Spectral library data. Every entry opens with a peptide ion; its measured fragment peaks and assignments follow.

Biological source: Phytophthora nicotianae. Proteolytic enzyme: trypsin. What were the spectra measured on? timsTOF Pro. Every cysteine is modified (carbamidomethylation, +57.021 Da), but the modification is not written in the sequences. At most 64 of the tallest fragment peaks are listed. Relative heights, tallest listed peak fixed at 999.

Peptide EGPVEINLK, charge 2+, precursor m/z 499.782
254.15 17, 260.20 33 = y2, 266.12 50, 279.14 45
303.15 12, 326.17 24 = internal PVE, 337.19 172, 339.19 90
355.20 18 = a4, 357.20 52, 365.18 38 = b4-H2O, 373.21 13
374.24 103 = y3, 383.19 11 = b4, 401.29 15, 434.76 26
435.26 54 = y8++, 439.26 16 = internal PVEI, 442.26 14, 448.27 12
452.24 15, 466.23 40, 470.26 24, 487.33 355 = y4
494.23 68 = b5-H2O, 519.21 15, 530.33 27, 553.30 40 = internal PVEIN
569.34 18, 570.22 23, 571.34 17, 587.23 19
589.21 34, 598.36 152 = y5-H2O, 605.29 14, 606.24 14
616.37 999 = y5, 626.35 12, 627.38 353, 655.33 24
665.23 14, 666.28 14, 676.34 15, 685.40 12
690.33 14, 697.42 32 = y6-H2O, 701.31 17, 715.44 468 = y6
724.41 13, 728.43 123, 742.49 35, 781.46 26
794.48 58 = y7-H2O, 799.47 305, 812.49 768 = y7, 814.52 14
816.45 18, 851.39 25, 868.49 41, 869.51 141 = y8
886.50 390, 896.48 23, 981.58 18, 998.55 27
Reliability: firm

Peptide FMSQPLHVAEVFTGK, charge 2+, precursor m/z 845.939
452.25 13 = y4, 494.21 12 = b4, 551.32 11 = y5, 751.40 19 = y7
841.41 11 = b7, 850.47 18 = y8, 987.53 19 = y9, 1197.67 83 = y11
1308.74 18, 1325.72 11 = y12, 1412.76 50 = y13, 1543.76 19
1672.85 24, 1690.87 999 = precursor
Reliability: firm

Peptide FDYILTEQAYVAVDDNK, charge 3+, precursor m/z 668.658
250.16 28, 328.21 30, 359.18 29, 376.19 67 = y3
426.18 86, 444.17 30 = internal VDDN, 449.13 39, 466.22 30
470.73 34, 486.75 36, 491.22 205 = y4, 500.03 30
507.99 35, 508.65 38, 511.26 90, 527.26 134
539.25 112 = b4, 561.77 101 = y10++, 564.63 32, 569.24 39
573.77 39, 574.18 50, 590.28 410 = y5, 591.65 44
607.28 46, 618.28 44, 622.79 51, 624.34 115
629.81 42, 642.29 29, 643.17 31, 656.36 30
661.32 999 = y6, 677.32 36, 708.37 33, 728.35 37
734.36 73, 735.37 153 = b6-H2O, 743.36 54 = y7-NH3, 751.36 111
760.38 895 = y7, 783.84 29, 801.43 36, 809.37 39
822.39 31, 863.43 32, 864.41 69 = b7-H2O, 882.43 62 = b7
899.45 67, 918.51 48, 923.45 502 = y8, 993.54 38
994.47 128 = y9, 1010.49 42 = b8, 1011.48 61, 1053.53 33 = a9
1064.53 80, 1081.51 440 = b9, 1103.52 50, 1105.52 50 = y10-NH3
1122.55 120 = y10, 1139.42 39, 1147.54 37, 1264.62 47
Reliability: firm